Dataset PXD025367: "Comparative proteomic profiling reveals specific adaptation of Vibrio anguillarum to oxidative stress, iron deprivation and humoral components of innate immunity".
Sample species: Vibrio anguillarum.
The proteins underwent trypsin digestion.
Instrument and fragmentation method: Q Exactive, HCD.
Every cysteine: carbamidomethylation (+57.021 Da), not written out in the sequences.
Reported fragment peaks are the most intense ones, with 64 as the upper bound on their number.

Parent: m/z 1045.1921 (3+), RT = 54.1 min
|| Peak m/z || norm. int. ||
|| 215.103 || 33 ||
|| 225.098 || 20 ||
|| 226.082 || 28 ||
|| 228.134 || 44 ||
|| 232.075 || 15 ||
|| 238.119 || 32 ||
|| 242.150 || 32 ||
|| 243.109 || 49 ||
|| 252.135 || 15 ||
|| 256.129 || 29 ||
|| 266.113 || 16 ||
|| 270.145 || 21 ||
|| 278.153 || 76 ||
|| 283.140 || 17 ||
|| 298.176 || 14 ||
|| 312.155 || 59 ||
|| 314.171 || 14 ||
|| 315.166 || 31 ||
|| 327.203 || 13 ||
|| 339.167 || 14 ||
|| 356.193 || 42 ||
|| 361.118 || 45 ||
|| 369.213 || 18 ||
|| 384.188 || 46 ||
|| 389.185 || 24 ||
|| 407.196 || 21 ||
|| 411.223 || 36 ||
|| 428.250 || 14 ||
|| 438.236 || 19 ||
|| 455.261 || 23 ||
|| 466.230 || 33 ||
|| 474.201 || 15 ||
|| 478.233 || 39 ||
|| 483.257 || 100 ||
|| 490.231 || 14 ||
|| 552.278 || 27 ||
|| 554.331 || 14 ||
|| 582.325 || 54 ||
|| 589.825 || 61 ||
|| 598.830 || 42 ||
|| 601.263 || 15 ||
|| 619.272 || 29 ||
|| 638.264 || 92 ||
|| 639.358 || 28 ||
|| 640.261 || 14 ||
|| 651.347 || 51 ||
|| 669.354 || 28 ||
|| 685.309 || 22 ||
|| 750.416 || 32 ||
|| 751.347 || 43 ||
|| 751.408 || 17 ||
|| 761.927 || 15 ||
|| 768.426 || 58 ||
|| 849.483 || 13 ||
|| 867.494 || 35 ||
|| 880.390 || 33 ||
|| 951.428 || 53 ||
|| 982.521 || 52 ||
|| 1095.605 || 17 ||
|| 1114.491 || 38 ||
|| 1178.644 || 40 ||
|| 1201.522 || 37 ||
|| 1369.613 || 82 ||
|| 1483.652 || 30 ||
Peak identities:
ion	m/z
y2 +MK	278.153
y3 +E	407.196
y4 +A	478.233
y5 +C	638.264
y6 +I	751.347
y7 +E	880.390
y8 +A	951.428
y9 +Y	1114.491
y10 +S	1201.522
y10++	601.263
y12 +PA	1369.613
y12++	685.309
y13 +N	1483.652
b3 +VPT	298.176
b4 +A	369.213
b5 +N	483.257
b6 +V	582.325
b7 +S	669.354
b8 +V	768.426
b9 +V	867.494
b10 +D	982.521
b11 +L	1095.605
y3-H2O	389.185
b5-NH3	466.230
b7-H2O	651.347
b8-H2O	750.416
b9-H2O	849.483
b12-H2O	1178.644
a5	455.261
a6	554.331
internal VD	215.103
internal NL	228.134
internal CA	232.075
internal PAS-H2O	238.119
internal LQ	242.150
internal QN	243.109
internal PTA-H2O	252.135
internal PAS	256.129
internal PTA	270.145
internal NPA	283.140
internal VVD	314.171
internal TVN	315.166
internal VNL	327.203
internal NLQ	356.193
internal CAE	361.118
internal PTAN	384.188
internal LTVN	428.250
internal AEIC	474.201
internal PASYA	490.231
internal PASYAE	619.272
Best hit: VPTANVSVVDLTVNLQNPASYAEICAEMK
Chance of being right: 0.99
PTMs: only the fixed ones | Chemical formula: C135H221N35O46S2 | Theoretical neutral mass: 3132.5471 Da | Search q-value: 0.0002